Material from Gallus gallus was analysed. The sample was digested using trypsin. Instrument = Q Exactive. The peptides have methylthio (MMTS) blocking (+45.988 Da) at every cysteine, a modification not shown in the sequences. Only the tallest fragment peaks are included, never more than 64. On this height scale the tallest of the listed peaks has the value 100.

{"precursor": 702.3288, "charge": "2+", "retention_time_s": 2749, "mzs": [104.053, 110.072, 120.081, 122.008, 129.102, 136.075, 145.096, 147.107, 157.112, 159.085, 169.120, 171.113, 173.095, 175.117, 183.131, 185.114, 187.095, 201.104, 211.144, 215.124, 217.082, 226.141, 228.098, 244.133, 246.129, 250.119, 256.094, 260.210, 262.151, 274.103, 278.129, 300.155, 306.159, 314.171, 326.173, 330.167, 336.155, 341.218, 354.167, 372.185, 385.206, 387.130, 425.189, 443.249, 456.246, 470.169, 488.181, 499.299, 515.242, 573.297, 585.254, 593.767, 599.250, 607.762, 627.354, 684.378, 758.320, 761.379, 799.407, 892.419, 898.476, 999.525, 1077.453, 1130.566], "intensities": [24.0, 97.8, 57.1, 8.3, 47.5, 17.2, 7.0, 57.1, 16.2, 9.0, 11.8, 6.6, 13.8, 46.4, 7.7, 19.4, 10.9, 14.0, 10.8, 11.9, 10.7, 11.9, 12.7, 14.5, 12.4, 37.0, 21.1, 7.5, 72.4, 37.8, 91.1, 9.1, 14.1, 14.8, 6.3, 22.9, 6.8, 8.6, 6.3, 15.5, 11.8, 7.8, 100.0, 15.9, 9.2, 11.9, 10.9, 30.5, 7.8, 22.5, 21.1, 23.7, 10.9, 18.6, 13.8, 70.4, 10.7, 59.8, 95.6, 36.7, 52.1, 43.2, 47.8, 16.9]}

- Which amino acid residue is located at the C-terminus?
  Arginine, symbol R.

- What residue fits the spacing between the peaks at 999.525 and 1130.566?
  That is a gap of 131.041, so it matches methionine (M) (residue mass 131.040).

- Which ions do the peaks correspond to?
  104.053 immonium M
175.117 y1
256.094 b3-H2O
274.103 b3
387.130 b4-H2O
488.181 b5-H2O
499.299 y4
627.354 y6
684.378 y7
799.407 y8
898.476 y9
999.525 y10
1130.566 y11

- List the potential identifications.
  DGTMTVDGGAPVQR (good)

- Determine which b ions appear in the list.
  b3.

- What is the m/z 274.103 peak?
  m/z 274.103, ion b3, the first 3 residues (DGT), charge 1+.

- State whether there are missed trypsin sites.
  There are none.